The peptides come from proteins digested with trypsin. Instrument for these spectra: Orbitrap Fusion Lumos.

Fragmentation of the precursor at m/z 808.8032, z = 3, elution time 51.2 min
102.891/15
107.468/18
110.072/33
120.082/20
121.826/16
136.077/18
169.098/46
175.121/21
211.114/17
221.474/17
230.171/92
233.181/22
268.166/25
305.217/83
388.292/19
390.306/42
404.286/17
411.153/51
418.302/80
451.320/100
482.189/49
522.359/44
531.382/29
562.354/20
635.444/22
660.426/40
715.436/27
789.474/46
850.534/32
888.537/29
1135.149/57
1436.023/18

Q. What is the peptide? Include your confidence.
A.
#1 (tmtpro)-ILEEVMEK(tmtpro)ETYK(tmtpro) (confidence 0.99)

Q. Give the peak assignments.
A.
m/z 136.08: immonium Y
m/z 305.22: tag ion
m/z 390.31: a1
m/z 418.30: b1
m/z 451.32: y1
m/z 531.38: b2
m/z 660.43: b3
m/z 715.44: y3
m/z 789.47: b4
m/z 888.54: b5

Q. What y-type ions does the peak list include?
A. y1 and y3.